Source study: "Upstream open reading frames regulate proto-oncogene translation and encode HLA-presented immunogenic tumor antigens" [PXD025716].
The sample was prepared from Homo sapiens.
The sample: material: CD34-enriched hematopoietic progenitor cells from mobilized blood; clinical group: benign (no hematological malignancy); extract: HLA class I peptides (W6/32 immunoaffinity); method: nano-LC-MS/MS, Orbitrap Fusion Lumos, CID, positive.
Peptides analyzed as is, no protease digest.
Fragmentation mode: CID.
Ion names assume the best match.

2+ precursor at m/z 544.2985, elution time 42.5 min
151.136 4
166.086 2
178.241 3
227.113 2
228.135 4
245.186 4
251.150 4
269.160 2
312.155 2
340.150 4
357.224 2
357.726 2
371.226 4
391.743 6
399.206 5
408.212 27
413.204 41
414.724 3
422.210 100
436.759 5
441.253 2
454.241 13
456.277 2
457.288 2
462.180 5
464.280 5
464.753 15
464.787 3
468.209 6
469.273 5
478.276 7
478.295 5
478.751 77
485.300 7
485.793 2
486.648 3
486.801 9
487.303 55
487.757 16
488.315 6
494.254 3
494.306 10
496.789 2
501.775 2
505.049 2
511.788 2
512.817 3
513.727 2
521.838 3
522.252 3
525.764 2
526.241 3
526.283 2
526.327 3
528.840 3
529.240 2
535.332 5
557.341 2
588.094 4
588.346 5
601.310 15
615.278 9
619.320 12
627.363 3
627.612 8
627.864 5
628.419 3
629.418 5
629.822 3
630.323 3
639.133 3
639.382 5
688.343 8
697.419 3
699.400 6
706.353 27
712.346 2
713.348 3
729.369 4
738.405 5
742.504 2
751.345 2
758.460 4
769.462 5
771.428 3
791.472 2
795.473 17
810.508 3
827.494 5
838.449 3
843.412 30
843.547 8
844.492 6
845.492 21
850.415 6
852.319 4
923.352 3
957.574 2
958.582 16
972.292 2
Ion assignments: 245.186 = y_2 +LI, 469.273 = y_4 +SH, 619.320 = b_5, 706.353 = b_6 +S, 843.412 = b_7 +H, 422.210 = b_7++, 478.751 = b_8++ +L, 601.310 = b_5-H2O, 688.343 = b_6-H2O, 413.204 = b_7-H2O++
Putative peptide: RFESVSHLI (0.95)
PTMs: none | Intensity explained: 39% | Protein: SHC-transforming protein 1 (SHC1, P29353) | Residues: 548-556 | Observed mass: 1086.582 Da